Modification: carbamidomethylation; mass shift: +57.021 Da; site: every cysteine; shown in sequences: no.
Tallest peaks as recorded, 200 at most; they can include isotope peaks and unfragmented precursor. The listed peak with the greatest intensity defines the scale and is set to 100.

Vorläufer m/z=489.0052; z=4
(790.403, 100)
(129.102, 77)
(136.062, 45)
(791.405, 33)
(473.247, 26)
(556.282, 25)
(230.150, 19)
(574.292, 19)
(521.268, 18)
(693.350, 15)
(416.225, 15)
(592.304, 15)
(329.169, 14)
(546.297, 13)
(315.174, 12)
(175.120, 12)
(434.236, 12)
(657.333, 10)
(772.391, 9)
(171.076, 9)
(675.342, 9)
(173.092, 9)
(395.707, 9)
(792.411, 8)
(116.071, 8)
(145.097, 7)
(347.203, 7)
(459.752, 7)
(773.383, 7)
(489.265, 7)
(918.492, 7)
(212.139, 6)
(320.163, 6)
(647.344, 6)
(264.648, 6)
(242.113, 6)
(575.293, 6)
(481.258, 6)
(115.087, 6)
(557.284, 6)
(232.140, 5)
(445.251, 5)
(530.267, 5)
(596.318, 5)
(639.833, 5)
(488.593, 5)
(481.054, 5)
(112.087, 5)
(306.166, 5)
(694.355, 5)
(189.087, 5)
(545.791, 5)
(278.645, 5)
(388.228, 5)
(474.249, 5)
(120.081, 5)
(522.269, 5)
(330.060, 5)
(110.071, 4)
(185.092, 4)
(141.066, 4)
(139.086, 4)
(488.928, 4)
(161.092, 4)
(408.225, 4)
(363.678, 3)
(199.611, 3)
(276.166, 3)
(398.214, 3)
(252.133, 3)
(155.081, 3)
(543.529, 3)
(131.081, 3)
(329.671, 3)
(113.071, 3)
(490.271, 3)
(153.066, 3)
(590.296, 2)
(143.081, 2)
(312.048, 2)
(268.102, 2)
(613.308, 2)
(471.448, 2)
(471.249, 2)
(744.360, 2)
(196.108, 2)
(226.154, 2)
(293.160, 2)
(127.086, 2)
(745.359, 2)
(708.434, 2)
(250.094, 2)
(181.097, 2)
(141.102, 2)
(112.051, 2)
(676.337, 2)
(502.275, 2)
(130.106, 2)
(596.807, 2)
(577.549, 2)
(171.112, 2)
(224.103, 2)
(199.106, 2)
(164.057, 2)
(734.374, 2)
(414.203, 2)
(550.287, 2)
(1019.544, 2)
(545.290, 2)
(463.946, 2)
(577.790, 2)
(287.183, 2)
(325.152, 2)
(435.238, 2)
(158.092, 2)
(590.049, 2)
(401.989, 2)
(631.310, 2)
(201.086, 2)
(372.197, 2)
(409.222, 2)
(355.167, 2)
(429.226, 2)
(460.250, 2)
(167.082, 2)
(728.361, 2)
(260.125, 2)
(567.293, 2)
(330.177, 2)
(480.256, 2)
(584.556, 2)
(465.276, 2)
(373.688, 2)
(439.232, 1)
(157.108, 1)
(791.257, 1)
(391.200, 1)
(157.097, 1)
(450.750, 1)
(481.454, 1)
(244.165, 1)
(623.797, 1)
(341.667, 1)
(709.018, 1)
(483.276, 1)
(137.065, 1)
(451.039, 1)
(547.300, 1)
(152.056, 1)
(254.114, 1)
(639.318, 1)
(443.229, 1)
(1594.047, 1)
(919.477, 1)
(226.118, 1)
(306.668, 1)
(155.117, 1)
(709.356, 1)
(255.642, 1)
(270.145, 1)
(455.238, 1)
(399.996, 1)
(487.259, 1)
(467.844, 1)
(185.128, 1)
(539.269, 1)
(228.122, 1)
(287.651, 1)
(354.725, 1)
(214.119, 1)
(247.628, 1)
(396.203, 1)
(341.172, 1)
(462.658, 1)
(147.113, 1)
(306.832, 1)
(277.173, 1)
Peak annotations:
y1: 175.120
y2: 276.166
y3: 347.203
y4: 434.236
y5: 521.268
y6: 592.304
y7: 693.350
y8: 790.403
y8^2: 395.707
y9: 918.492
y9^2: 459.752
y10: 1019.544
y11^2: 545.791
y12^2: 596.318
y13^2: 639.833
b3: 315.174
b3^2: 158.092
b4: 416.225
b5: 473.247
b6: 574.292
b6^2: 287.651
b7: 675.342
y1-H2O: 157.108
y3-NH3: 330.177
y5-H2O^2: 252.133
y8-H2O: 772.391
y8-NH3: 773.383
y9-H2O^2: 450.750
b4-H2O: 398.214
b4-H2O^2: 199.611
b5-H2O: 455.238
b5-H2O^2: 228.122
b6-H2O: 556.282
b6-H2O^2: 278.645
b7-H2O: 657.333
b7-H2O^2: 329.169
b8-H2O: 744.360
a3: 287.183
a4: 388.228
a5: 445.251
a6: 546.297
a7: 647.344
int AT-CO: 145.097
int AT-H2O: 155.081
int TS-CO: 161.092
int TS-H2O: 171.076
int PT-CO: 171.112
int AT: 173.092
int PT-H2O: 181.097
int TS: 189.087
int PT: 199.106
int TK-H2O: 212.139
int KP: 226.154
int TK: 230.150
int SAT-H2O: 242.113
int SAT: 260.125
int PTA: 270.145
immonium R-NH3: 112.087
b7-H2O^2 M+1: 329.671
y4 M+1: 435.238
y9^2 M+1: 460.250
b5 M+1: 474.249
y5 M+1: 522.269
a6 M+1: 547.300
b6-H2O M+1: 557.284
b6 M+1: 575.293
y7 M+1: 694.355
b8-H2O M+1: 745.359
y8 M+1: 791.405
y8 M+2: 792.411
Possible peptides:
#1 RSATGTTSTATKPTASSATR (almost certain)
Mods: none; Molecular formula: C77H137N27O32; Theoretical neutral mass: 1951.9923 Da; Precursor mass error: -0.3 ppm; Matched intensity: 61%; Bond coverage: 17 of 19; Protein match: ELK domain-containing protein (NCU04826, Q7S6K9); Location: 116-135; Protein's organism: Neurospora crassa; Neutral mass: 1951.992 Da; Order taken from the database: R1-A3

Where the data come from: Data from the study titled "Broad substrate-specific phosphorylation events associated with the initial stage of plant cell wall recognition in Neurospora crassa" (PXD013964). Organism(s): Neurospora crassa. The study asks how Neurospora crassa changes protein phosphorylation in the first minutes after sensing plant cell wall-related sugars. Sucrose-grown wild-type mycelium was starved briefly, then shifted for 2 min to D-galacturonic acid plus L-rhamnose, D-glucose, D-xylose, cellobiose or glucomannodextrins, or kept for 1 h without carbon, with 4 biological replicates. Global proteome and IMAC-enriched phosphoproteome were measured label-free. Cleaved with trypsin. The instrument was Q Exactive.